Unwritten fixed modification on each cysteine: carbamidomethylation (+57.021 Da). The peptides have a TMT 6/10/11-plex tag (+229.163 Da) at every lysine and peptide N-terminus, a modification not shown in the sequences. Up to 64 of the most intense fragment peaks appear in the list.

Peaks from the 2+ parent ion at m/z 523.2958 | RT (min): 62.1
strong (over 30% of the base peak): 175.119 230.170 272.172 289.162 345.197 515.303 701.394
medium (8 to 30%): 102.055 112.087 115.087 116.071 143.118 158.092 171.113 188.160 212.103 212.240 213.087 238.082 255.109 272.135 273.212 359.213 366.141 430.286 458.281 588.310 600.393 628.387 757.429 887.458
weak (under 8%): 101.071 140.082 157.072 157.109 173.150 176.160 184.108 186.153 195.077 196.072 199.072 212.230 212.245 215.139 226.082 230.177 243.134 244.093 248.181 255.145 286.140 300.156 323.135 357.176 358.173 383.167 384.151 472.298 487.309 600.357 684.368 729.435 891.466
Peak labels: 102.055 (E immonium) | 112.087 (R-NH3 immonium) | 143.118 (int LG-CO) | 157.109 (y1-H2O) | 158.092 (y1-NH3) | 171.113 (int LG) | 175.119 (y1) | 215.139 (int IE-CO) | 226.082 (int EN-H2O) | 230.170 (tag ion) | 243.134 (int IE) | 244.093 (int EN) | 272.135 (y2-NH3) | 289.162 (y2) | 300.156 (int GIE) | 345.197 (b1) | 357.176 (int IEN) | 430.286 (a2) | 458.281 (b2) | 487.309 (a3) | 515.303 (b3) | 588.310 (y5) | 600.393 (a4) | 628.387 (b4) | 684.368 (y6-NH3) | 701.394 (y6) | 729.435 (a5) | 757.429 (b5)
Shortlist:
  DLGIENR | 99%
Formula: C41[13C]4H77N12[15N]O15; Calculated mass: 1044.5767 Da; Error: +0.4 ppm; Observed mass: 1044.577 Da

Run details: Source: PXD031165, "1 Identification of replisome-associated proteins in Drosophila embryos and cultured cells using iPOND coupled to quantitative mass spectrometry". Organism(s): Drosophila melanogaster. Sample details: material: whole embryos; time: 3-5 h after egg laying (post-MZT); extract: iPOND streptavidin pull-down of EdU-labelled nascent chromatin; multiplexed conditions: EdU pulse and thymidine chase replicates. The peptides come from proteins digested with trypsin. Frag. method: HCD.